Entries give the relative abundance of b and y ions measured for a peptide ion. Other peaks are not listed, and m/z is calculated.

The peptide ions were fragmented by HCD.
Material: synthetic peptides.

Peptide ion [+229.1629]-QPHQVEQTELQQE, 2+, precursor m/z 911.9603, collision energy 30
148.0604 9 y1
276.1190 25 y2
358.2288 37 b1
404.1776 16 y3
474.7587 9 b6++
538.7880 20 b7++
589.3118 17 b8++
592.3405 21 b3
653.8331 100 b9++
710.3751 56 b10++
720.3990 35 b4
774.4044 46 b11++
819.4675 33 b5
838.4337 21 b12++
948.5101 17 b6
1076.5686 17 b7
1306.6589 18 b9

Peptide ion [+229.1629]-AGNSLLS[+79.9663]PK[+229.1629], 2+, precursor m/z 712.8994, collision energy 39
301.2073 19 b1
358.2288 11 b2
376.2757 34 y1
472.2717 20 b3
473.3285 100 y2
559.3038 40 b4
672.3878 40 b5
785.4719 16 b6

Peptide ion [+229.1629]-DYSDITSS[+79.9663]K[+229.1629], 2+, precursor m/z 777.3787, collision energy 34
345.1971 56 b1
376.2757 36 y1
508.2605 21 b2
543.2741 1 y2
595.2925 12 b3
710.3195 100 b4
731.3538 2 y4
823.4035 23 b5
844.4379 4 y5
924.4512 24 b6
1011.4832 4 b7

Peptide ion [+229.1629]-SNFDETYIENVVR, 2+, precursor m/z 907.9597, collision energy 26
175.1190 53 y1
274.1874 7 y2
317.2022 23 b1
373.2558 3 y3
431.2452 17 b2
487.2987 57 y4
578.3136 17 b3
616.3413 10 y5
693.3405 100 b4
729.4254 10 y6
822.3831 27 b5
892.4887 10 y7
923.4308 20 b6
993.5364 27 y8
1086.4941 30 b7
1122.5790 77 y9
1199.5781 20 b8
1237.6060 17 y10
1328.6207 37 b9
1384.6743 13 y11
1442.6637 10 b10
1498.7173 17 y12
1541.7322 13 b11
1640.8005 20 b12

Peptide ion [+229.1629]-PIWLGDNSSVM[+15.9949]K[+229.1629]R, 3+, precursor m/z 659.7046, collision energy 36
175.1190 57 y1
266.6920 23 y2++
327.2230 4 b1
440.3070 92 b2
476.7760 4 y6++
532.3768 6 y2
533.7975 60 y7++
591.3109 4 y8++
619.8217 11 y9++
626.3864 85 b3
676.3637 9 y10++
739.4704 45 b4
769.4034 21 y11++
796.4919 11 b5
825.9454 4 y12++
901.9974 9 b12++
911.5188 100 b6
1025.5618 9 b7
1112.5938 4 b8
1181.6146 4 y8
1199.6259 6 b9

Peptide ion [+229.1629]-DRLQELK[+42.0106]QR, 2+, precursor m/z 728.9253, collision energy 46
175.1190 100 y1
303.1775 10 y2
345.1971 37 b1
436.2454 17 b5++
492.7874 7 b6++
501.2982 12 b2
556.8304 7 y8++
586.3671 27 y4
614.3823 11 b3
715.4097 7 y5
871.4835 14 b5
956.5524 12 y7
984.5676 10 b6

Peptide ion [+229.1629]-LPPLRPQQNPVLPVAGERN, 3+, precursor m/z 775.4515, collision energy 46
133.0608 6 y1
289.1619 13 y2
343.2543 100 b1
403.7761 5 b5++
440.3070 10 b2
475.2259 5 y4
516.3318 4 b7++
546.2631 10 y5
580.3611 8 b8++
637.3826 31 b9++
645.3315 4 y6
650.4438 6 b4
685.9089 10 b10++
735.4431 9 b11++
742.3842 21 y7
791.9852 3 b12++
855.4683 7 y8
954.5367 2 y9
991.5502 3 y18++
1051.5895 13 y10
1165.6324 3 y11
1518.8024 3 y14

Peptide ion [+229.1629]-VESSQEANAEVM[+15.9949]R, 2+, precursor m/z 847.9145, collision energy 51
175.1190 100 y1
329.2386 84 b1
458.2812 89 b2
545.3132 57 b3
632.3453 53 b4
760.4039 60 b5
889.4465 55 b6
960.4836 21 b7
1074.5265 14 b8
1145.5636 3 b9

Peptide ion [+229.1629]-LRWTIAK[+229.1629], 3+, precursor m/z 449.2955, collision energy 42
250.1813 27 b2++
343.2543 18 b1
376.2757 45 y1
393.7448 9 b4++
447.3128 100 y2
450.2869 5 b5++
485.8054 5 b6++
499.3554 6 b2
502.3161 2 y6++
560.3969 23 y3
661.4446 12 y4
786.4824 4 b4
847.5239 5 y5
899.5665 2 b5
970.6036 2 b6

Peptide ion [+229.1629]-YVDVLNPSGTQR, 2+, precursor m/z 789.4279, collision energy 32
175.1190 27 y1
303.1775 4 y2
393.2336 53 b1
461.2467 4 y4
492.3019 25 b2
548.2787 2 y5
607.3289 100 b3
645.3315 37 y6
706.3973 36 b4
759.3744 22 y7
819.4814 34 b5
872.4584 23 y8
933.5243 51 b6
971.5269 67 y9
1030.5770 2 b7
1086.5538 32 y10
1117.6091 5 b8
1174.6306 4 b9
1185.6222 36 y11
1275.6782 2 b10
1403.7368 11 b11

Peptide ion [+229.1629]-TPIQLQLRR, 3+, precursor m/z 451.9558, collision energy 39
175.1190 58 y1
222.6557 2 y3++
286.6850 3 y4++
331.2201 100 y2
343.2270 7 y5++
407.2563 6 y6++
428.2707 7 b2
444.3041 7 y3
463.7983 4 y7++
512.3236 59 y8++
541.3547 57 b3
572.3627 9 y4
590.3742 11 b8++
669.4133 32 b4
685.4468 6 y5
782.4974 4 b5
813.5054 4 y6
910.5559 4 b6
1023.6422 2 y8

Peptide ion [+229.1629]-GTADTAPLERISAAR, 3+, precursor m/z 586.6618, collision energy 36
175.1190 40 y1
246.1561 2 y2
287.1917 3 b1
317.1932 3 y3
337.2088 20 y6++
388.2393 5 b2
401.7301 2 y7++
404.2252 11 y4
459.2765 8 b3
506.7986 12 y9++
517.3093 14 y5
542.3171 6 y10++
574.3034 74 b4
592.8409 100 y11++
621.3380 8 b10++
650.3544 5 y12++
673.4104 2 y6
675.3511 31 b5
685.8730 5 y13++
721.3961 5 b12++
736.3968 5 y14++
746.3882 38 b6
756.9146 12 b13++
792.4332 28 b14++
956.5250 3 b8
1012.5898 3 y9
1085.5676 3 b9

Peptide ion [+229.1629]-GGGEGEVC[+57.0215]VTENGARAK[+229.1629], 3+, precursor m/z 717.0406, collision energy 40
287.1917 11 b1
302.2106 2 y3++
344.2131 8 b2
366.2399 6 y5++
376.2757 24 y1
401.2346 8 b3
423.2614 24 y6++
447.3128 30 y2
487.7827 2 y7++
530.2772 30 b4
538.3065 5 y8++
587.2986 27 b5
587.8407 3 y9++
603.4139 1 y3
667.8560 4 y10++
716.3412 100 b6
731.4725 6 y5
781.9116 1 y12++
810.4223 8 y13++
815.4097 46 b7
845.5154 10 y6
851.9044 5 b15++
874.9435 3 y14++
887.4230 4 b16++
903.4543 3 y15++
931.9650 5 y16++
974.5580 10 y7
975.4403 25 b8
1074.5087 8 b9
1075.6057 22 y8
1174.6742 9 y9
1304.5990 4 b11
1334.7048 14 y10
1433.7732 5 y11
1619.8373 3 y13

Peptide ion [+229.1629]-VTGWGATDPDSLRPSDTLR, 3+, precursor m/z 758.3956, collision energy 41
175.1190 100 y1
288.2030 9 y2
329.2386 51 b1
344.6848 3 y6++
389.2507 79 y3
422.7354 3 y7++
430.2863 25 b2
479.2774 3 y8++
487.3078 35 b3
504.2776 4 y4
522.7935 59 y9++
580.3069 3 y10++
591.3097 6 y5
628.8333 77 y11++
673.3871 18 b4
688.3624 63 y6
730.4086 36 b5
772.3892 2 y14++
793.4122 1 b13++
801.4457 14 b6
844.4636 1 y7
902.4933 4 b7
942.9681 2 b16++
1017.5203 26 b8
1044.5796 1 y9
1229.6000 2 b10
1256.6593 1 y11